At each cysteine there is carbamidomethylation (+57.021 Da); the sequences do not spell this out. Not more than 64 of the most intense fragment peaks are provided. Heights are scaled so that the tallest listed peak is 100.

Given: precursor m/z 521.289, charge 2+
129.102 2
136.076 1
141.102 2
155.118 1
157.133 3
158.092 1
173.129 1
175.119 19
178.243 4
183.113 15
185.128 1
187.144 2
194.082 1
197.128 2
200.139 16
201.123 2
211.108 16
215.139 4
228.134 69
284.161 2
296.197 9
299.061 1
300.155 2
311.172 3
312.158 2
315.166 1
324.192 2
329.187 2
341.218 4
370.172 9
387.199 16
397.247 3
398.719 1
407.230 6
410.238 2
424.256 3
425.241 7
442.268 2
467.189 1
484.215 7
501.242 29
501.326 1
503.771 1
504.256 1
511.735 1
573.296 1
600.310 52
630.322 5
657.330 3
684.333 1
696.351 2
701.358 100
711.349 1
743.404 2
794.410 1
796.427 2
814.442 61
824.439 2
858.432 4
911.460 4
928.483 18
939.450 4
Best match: LNITVNPDR
Match probability: 65%
Could also be: LNLTVNPDR 35%
Mass alone cannot separate the I and L versions.
Annotation under the best match:
* 158.092 = y1-17
* 173.129 = TV-28 internal
* 175.119 = y1
* 183.113 = TV-18 internal
* 187.144 = IT-28 internal
* 197.128 = IT-18 internal
* 200.139 = a2
* 201.123 = TV internal
* 211.108 = b2-17
* 215.139 = IT internal
* 228.134 = b2
* 311.172 = VNP internal
* 315.166 = TVN internal
* 324.192 = b3-17
* 341.218 = b3
* 370.172 = y3-17
* 387.199 = y3
* 398.719 = y7-18^2
* 424.256 = b4-18
* 425.241 = b4-17
* 442.268 = b4
* 484.215 = y4-17
* 501.242 = y4
* 600.310 = y5
* 684.333 = y6-17
* 701.358 = y6
* 796.427 = y7-18
* 814.442 = y7
* 911.460 = y8-17
* 928.483 = y8

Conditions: The specimen is from Moorella thermoacetica ATCC 39073. Sample conditions: strain: ATCC 39073. enzyme=trypsin. Recorded with HCD fragmentation (instrument: Orbitrap Fusion Lumos).